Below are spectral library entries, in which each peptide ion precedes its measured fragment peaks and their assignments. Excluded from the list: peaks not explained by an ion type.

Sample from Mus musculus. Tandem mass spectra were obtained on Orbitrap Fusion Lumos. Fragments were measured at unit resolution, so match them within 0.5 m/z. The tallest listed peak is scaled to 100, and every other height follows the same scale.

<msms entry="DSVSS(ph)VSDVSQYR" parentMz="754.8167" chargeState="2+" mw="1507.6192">
<ms2>
  <peak mz="854.3" intensity="100" ann="y7"/>
  <peak mz="553.1" intensity="52" ann="y4"/>
  <peak mz="855.3" intensity="49" ann="y7 isotope"/>
  <peak mz="652.4" intensity="45" ann="y5"/>
  <peak mz="284.1" intensity="37" ann="b3-H2O"/>
  <peak mz="1109.5" intensity="31" ann="y10-H3PO4"/>
  <peak mz="175.0" intensity="31" ann="y1 or a2"/>
  <peak mz="1022.4" intensity="27" ann="y9-H3PO4"/>
  <peak mz="136.1" intensity="26" ann="imm. Y"/>
  <peak mz="767.3" intensity="18" ann="y6"/>
  <peak mz="1023.4" intensity="16" ann="y9-H3PO4 isotope"/>
  <peak mz="653.2" intensity="15" ann="y5 isotope"/>
  <peak mz="338.2" intensity="14" ann="y2"/>
  <peak mz="953.4" intensity="14" ann="y8"/>
  <peak mz="1110.4" intensity="13" ann="y10-H3PO4 isotope"/>
  <peak mz="554.2" intensity="13" ann="y4 isotope"/>
  <peak mz="158.1" intensity="10" ann="y1-NH3"/>
  <peak mz="302.1" intensity="10" ann="b3"/>
  <peak mz="274.1" intensity="9" ann="a3"/>
  <peak mz="466.1" intensity="9" ann="y3"/>
  <peak mz="1120.4" intensity="9" ann="y9"/>
  <peak mz="836.3" intensity="8" ann="y7-H2O"/>
  <peak mz="389.1" intensity="8" ann="b4"/>
</ms2>
</msms>
Confidence: high

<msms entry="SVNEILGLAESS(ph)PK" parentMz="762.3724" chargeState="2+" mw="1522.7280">
<ms2>
  <peak mz="244.1" intensity="100" ann="y2"/>
  <peak mz="430.2" intensity="75" ann="b4"/>
  <peak mz="868.3" intensity="70" ann="y8"/>
  <peak mz="159.1" intensity="54" ann="a2"/>
  <peak mz="981.4" intensity="54" ann="y9"/>
  <peak mz="357.2" intensity="52" ann="y7-H3PO4 2+"/>
  <peak mz="498.2" intensity="44" ann="y4"/>
  <peak mz="226.1" intensity="39" ann="y2-H2O"/>
  <peak mz="753.5" intensity="36" ann="precursor-H2O 2+"/>
  <peak mz="698.2" intensity="33" ann="y6"/>
  <peak mz="187.1" intensity="33" ann="b2"/>
  <peak mz="982.6" intensity="33" ann="y9 isotope"/>
  <peak mz="600.3" intensity="31" ann="y6-H3PO4"/>
  <peak mz="301.1" intensity="31" ann="b3"/>
  <peak mz="411.2" intensity="27" ann="y3"/>
  <peak mz="695.3" intensity="25" ann="b7-H2O"/>
  <peak mz="1094.6" intensity="20" ann="y10"/>
  <peak mz="402.2" intensity="18" ann="a4"/>
  <peak mz="627.1" intensity="18" ann="y5"/>
  <peak mz="284.0" intensity="16" ann="b3-NH3"/>
  <peak mz="431.1" intensity="16" ann="b4 isotope"/>
</ms2>
</msms>
Confidence: high